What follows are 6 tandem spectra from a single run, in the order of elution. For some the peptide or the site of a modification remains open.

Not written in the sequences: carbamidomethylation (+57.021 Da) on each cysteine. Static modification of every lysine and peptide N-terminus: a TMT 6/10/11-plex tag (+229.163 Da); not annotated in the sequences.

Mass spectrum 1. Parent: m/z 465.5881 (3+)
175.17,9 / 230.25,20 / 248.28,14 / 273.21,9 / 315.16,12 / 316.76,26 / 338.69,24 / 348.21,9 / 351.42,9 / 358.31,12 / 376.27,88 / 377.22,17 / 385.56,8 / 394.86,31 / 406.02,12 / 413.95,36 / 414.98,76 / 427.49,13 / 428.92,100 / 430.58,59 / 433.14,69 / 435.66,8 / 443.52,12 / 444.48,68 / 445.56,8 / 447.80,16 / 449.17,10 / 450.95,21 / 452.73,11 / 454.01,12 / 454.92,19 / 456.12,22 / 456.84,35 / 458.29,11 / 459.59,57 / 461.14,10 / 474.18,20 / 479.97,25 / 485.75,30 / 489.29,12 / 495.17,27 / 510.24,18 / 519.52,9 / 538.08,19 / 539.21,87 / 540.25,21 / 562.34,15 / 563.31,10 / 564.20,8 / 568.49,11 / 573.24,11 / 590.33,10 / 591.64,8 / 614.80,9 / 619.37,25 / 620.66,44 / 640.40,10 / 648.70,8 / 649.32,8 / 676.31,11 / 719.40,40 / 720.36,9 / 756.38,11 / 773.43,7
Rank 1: TVCEHYK (possible, 60%)
Explained peaks: 358.31 y1-H2O | 376.27 y1 | 377.22 y1 isotope | 428.92 b5++ | 459.59 prec-H2O+++ | 510.24 b6++ | 539.21 y2 | 540.25 y2 isotope | 562.34 a3 | 590.33 b3 | 676.31 y3 | 719.40 b4 | 720.36 b4 isotope

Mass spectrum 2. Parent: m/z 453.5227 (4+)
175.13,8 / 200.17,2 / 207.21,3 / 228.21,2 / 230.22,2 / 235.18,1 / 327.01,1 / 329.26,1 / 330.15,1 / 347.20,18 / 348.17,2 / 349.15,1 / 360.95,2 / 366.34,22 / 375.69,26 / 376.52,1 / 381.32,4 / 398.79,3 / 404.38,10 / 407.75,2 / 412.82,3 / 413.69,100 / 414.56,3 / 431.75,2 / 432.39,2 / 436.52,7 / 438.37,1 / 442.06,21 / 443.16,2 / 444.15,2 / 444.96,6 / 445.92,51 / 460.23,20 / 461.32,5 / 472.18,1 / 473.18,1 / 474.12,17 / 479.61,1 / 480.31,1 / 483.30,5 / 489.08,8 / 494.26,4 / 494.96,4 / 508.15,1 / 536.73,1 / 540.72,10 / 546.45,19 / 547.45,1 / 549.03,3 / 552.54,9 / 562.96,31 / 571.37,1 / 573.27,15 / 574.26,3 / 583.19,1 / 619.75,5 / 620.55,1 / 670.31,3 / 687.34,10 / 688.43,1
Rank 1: VFGKPHNLLGDR (confident, 98%)
Order not fixed by the main ion series: V1-P5, G10-D11
Explained peaks: 175.13 y1 | 347.20 y3 | 375.69 b6+++ | 412.82 y7++ | 413.69 b7+++ | 445.92 b4++ or y10+++ | 460.23 y4 | 546.45 b11+++ | 562.96 b6++ | 573.27 y5 | 574.26 y5 isotope | 670.31 y6-NH3 | 687.34 y6 | 688.43 y6 isotope

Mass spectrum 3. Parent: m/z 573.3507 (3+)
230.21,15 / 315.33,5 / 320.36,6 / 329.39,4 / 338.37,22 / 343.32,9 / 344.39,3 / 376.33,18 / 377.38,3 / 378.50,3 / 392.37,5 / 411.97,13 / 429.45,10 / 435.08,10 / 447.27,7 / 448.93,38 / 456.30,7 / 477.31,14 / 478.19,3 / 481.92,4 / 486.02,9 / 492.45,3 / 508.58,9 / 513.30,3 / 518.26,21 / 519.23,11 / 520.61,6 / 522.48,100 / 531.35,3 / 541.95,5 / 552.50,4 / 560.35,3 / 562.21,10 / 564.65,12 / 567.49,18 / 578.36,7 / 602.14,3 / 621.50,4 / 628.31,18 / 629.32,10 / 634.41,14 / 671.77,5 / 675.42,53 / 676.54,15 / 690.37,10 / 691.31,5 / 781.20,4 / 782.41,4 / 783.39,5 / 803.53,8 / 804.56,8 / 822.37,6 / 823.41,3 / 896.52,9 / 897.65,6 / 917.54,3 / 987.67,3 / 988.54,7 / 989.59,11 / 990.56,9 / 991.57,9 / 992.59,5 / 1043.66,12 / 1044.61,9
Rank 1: RPSGGVLFPTTK (probable, 95%)
Order not fixed by the main ion series: R1-G5
Explained peaks: 338.37 y4++ | 376.33 y1 | 377.38 y1 isotope | 392.37 b6++ | 411.97 y5++ | 448.93 b7++ | 477.31 y2 | 478.19 y2 isotope | 518.26 y7++ | 522.48 b8++ | 560.35 y3-H2O | 567.49 prec-H2O+++ | 578.36 y3 | 621.50 b10++ | 675.42 y4 | 676.54 y4 isotope | 783.39 b6 | 896.52 b7 | 897.65 b7 isotope | 917.54 y6-H2O | 1043.66 b8 | 1044.61 b8 isotope

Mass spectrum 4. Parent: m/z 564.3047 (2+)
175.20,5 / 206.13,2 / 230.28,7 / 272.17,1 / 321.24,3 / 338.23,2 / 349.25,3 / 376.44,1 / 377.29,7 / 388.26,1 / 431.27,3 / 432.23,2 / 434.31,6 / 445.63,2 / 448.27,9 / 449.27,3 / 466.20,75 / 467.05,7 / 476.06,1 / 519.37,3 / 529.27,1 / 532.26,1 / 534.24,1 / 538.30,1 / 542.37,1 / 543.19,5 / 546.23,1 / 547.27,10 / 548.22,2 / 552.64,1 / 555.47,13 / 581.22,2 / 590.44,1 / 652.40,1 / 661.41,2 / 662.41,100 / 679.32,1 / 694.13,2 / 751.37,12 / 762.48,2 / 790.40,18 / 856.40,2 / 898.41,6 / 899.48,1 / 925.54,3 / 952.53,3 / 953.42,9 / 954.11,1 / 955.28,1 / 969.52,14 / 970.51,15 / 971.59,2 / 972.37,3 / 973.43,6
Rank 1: FGLDQYR (probable, 95%)
Order not fixed by the main ion series: none
Explained peaks: 175.20 y1 | 321.24 y2-NH3 | 338.23 y2 | 349.25 a1 | 377.29 b1 | 434.31 b2 | 448.27 y3-H2O | 466.20 y3 | 467.05 y3 isotope | 519.37 a3 | 547.27 b3 | 548.22 b3 isotope | 555.47 prec-H2O++ | 662.41 b4 | 751.37 y6 | 790.40 b5 | 925.54 a6 | 953.42 b6

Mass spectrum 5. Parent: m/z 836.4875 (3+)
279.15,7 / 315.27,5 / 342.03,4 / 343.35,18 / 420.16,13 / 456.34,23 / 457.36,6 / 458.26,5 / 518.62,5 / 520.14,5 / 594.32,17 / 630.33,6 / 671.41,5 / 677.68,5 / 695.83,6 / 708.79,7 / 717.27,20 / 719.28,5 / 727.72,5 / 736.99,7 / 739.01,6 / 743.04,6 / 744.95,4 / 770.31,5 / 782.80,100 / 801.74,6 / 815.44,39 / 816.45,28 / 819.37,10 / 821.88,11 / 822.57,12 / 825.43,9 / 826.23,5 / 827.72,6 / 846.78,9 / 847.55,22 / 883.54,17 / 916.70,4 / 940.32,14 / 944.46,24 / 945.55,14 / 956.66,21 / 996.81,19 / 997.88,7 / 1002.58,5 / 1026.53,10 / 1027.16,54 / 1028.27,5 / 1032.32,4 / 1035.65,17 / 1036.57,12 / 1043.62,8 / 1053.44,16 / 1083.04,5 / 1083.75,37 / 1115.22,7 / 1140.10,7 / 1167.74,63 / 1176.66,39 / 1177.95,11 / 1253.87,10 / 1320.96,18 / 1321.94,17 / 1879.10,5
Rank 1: LLPFDESRPSTPPVLLILDR (confident, 98%)
Order not fixed by the main ion series: P3-D5, P9-T11, P12-V14, L18-R20
Explained peaks: 343.35 b1 | 456.34 b2 | 457.36 b2 isotope | 518.62 y9++ | 594.32 b8++ | 736.99 b11++ | 739.01 y13++ | 782.80 y14++ | 815.44 b5 | 825.43 b13-NH3++ or b13-H2O++ | 846.78 y15++ | 883.54 b14++ | 940.32 b15++ | 944.46 b6 | 945.55 b6 isotope | 996.81 b16++ | 1026.53 y18++ | 1035.65 y9 | 1036.57 y9 isotope | 1053.44 b17++ | 1083.04 y19++ | 1320.96 y12 | 1321.94 y12 isotope | 1879.10 b15

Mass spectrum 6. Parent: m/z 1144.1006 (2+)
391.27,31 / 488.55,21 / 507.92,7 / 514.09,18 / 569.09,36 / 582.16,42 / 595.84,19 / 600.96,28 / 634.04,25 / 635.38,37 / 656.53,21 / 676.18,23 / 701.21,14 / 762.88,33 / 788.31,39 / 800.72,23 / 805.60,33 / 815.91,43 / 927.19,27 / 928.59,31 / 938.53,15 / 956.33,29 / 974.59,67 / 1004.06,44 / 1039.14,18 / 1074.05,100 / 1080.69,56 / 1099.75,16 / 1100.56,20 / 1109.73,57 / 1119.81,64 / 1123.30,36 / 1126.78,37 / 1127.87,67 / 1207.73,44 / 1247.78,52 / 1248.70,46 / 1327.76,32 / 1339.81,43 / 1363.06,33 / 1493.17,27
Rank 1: no reliable match

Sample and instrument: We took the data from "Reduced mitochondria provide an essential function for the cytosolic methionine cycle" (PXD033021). Sample species: Paratrimastix pyriformis. Sample conditions: material: cells; tmt channels: differential centrifugation subcellular fractions (LOPIT). The digest was prepared with trypsin. Mass spectrometer: Orbitrap Fusion. Fragmentation method: CID. Low-resolution MS/MS; allow 0.5 m/z on fragment masses.